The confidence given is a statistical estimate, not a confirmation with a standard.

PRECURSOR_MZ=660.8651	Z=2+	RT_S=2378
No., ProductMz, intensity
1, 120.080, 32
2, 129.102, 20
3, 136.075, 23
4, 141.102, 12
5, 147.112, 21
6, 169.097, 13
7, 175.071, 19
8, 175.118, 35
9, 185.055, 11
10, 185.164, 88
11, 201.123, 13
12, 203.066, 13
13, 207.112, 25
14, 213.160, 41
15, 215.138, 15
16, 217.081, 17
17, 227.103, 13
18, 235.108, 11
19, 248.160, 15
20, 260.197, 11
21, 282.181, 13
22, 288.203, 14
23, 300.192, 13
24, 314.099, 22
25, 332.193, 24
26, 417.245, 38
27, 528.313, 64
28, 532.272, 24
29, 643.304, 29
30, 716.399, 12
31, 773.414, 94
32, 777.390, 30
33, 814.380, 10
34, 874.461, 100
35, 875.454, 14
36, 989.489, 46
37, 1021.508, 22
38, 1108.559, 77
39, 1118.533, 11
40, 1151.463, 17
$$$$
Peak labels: 147.112 is y1+ +K | 332.193 is y3+ +GQ | 528.313 is y5+ +PV | 716.399 is y7+ +ST | 773.414 is y8+ +G | 874.461 is y9+ +T | 1108.559 is y11+ +SF | 213.160 is b2+ +LV | 300.192 is b3+ +S | 129.102 is y1-H2O+ | 282.181 is b3-H2O+ | 185.164 is a2+ | 207.112 is int. SF-CO | 235.108 is int. SF | 120.080 is immonium F
Candidate peptides:
- LVSFTGSTPVGQK [firm]
Mods: none
Calculated mass: 1319.7085 Da
Share of listed intensity explained: 57%
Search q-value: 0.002
Neutral mass: 1319.716 Da
Specificity: one end was not made by the enzyme

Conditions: The peptides result from digestion with trypsin. Recorded on Orbitrap Fusion Lumos.